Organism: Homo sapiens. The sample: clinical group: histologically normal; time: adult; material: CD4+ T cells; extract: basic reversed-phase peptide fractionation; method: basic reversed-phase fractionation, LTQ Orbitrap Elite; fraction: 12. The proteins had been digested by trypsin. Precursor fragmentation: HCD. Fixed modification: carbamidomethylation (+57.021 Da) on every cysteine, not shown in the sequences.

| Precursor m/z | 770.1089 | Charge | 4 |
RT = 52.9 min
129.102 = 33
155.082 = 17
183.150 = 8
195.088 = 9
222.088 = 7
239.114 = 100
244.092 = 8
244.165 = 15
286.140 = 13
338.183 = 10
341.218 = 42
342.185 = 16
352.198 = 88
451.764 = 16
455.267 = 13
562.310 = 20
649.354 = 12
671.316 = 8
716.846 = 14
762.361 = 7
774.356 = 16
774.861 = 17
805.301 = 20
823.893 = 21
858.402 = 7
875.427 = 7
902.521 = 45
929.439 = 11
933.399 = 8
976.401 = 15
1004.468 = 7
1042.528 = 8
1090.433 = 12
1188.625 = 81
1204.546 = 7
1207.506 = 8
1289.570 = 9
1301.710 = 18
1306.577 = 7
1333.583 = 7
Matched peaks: {"y(1)-H2O": 129.10, "internal AGD": 244.09, "y(2)": 244.17, "internal DLG": 286.14, "b(3)-H2O": 338.18, "y(3)": 341.22, "y(8) 2+": 451.76, "internal PRPPN": 562.31, "y(13) 2+": 716.85, "y(14) 2+": 774.36, "y(14) 2+ 13C": 774.86, "y(15) 2+": 823.89, "y(8)": 902.52, "b(9)": 976.40}
Candidates:
#1 [+43.0058]-KPSAGDDFDLGDAVVDGENDDPRPPNPPK, fairly confident
Modifications: carbamylation on the N-terminus | Chemical formula: C130H197N37O50 | Intensity explained: 36% | Cleavages seen: 7 of 28 | From protein: CD99 antigen (CD99, P14209) | Precursor neutral mass: 3076.406 Da